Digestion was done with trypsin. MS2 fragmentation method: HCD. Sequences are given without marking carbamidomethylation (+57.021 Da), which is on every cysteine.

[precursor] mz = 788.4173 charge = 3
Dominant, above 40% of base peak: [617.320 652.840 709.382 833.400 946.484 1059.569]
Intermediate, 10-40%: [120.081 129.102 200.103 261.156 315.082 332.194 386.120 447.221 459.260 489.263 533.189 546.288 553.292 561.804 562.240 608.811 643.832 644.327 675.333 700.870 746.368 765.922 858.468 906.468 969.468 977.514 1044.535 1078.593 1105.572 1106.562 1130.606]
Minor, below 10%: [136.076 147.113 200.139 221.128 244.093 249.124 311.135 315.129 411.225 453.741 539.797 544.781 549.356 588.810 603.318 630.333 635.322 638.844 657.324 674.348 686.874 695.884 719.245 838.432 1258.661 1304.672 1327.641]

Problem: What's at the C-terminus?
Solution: Lysine, symbol K.

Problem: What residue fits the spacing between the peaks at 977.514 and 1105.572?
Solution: They sit 128.058 apart, and that matches glutamine (Q) (residue mass 128.059).

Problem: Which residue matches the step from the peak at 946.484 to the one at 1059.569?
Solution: Measured gap 113.085 versus residue mass 113.084: a match to leucine or isoleucine (L/I).

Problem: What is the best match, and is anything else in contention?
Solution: AKLVHNNEAQQAIISALDDANK
Confidence in the match: firm, 99%

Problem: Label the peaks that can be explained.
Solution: y1-H2O+ (129.102), y1+ (147.113), AQ internal (200.103), b2+ (200.139), NE internal (244.093), y2+ (261.156), NEA internal (315.129), y3+ (332.194), y4+ (447.221), b8++ (453.741), b9++ (489.263), b10-NH3++ (544.781), b5+ (549.356), b10++ (553.292), b11-NH3++ (608.811), b11++ (617.320), b12-H2O++ (643.832), b12-NH3++ (644.327), b12++ (652.840), y6-H2O+ (657.324), y6+ (675.333), b13-NH3++ (700.870), b13++ (709.382), y7+ (746.368), b14++ (765.922), y8+ (833.400), y9+ (946.484), b9+ (977.514), y10+ (1059.569), b10+ (1105.572), y11+ (1130.606), y12+ (1258.661), b12+ (1304.672)

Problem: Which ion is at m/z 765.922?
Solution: The m/z 765.922 peak is b14++, meaning the first 14 residues (AKLVHNNEAQQAII), charge 2+.

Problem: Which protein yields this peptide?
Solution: Outer dynein arm-docking complex subunit 4 (ODAD4, Q96NG3), residues 467 to 488.

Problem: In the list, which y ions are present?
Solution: y1, y2, y3, y4, y6, y7, y8, y9, y10, y11 and y12.

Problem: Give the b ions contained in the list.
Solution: b2, b5, b8, b9, b10, b11, b12, b13 and b14.